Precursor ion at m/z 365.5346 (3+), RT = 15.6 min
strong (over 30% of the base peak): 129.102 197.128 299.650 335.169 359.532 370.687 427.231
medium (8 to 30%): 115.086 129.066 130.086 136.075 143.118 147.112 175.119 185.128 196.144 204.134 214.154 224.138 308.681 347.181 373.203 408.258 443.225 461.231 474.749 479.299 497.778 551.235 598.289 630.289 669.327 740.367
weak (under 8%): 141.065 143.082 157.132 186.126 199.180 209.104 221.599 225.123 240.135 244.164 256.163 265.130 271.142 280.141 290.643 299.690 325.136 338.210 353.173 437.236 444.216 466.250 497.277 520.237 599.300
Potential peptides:
- QLIAAHEQGK | near certain
Theoretical neutral mass: 1093.5880 Da
Error: -5.5 ppm
Backbone bonds with an ion: 7 of 9
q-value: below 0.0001
Protein match: Elongator complex protein 3 (Elp3, G3I6L2)
Position in protein: 34-43
Taxon: Cricetulus griseus
Order not shown by the fragments: Q1-L2, E7-Q8
Interpreted peaks:
359.532  p-H2O+++
370.687  y7++
129.102  y1-H2O
299.650  y5++
335.169  y6++
427.231  y8++
669.327  y6
461.231  y4
147.112  y1
598.289  y5
740.367  y7
130.086  y1-NH3
479.299  b5-H2O
408.258  b4-H2O
443.225  y4-H2O
224.138  b2-H2O
204.134  y2
185.128  int. IA
115.086  int. AA-CO
214.154  a2
308.681  b6-H2O++
373.203  b7-H2O++
474.749  b9++
437.236  b8-H2O++
280.141  int. AAH
338.210  b3-NH3
225.123  b2-NH3
157.132  int. IA-CO
143.082  int. AA
209.104  int. AH
256.163  int. IAA
290.643  y5-H2O++

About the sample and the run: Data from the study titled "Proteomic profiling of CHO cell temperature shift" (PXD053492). The sample under study is from Cricetulus griseus. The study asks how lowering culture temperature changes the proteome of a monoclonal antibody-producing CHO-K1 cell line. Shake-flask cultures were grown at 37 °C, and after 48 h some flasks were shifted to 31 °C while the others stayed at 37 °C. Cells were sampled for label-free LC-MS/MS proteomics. Sample conditions: strain: CHO-K1 (monoclonal antibody producing); material: cells; medium: SFM-II; treatment: temperature shift to 31 °C. Digestion of the proteins employed trypsin. Run on Orbitrap Eclipse, fragmented with HCD.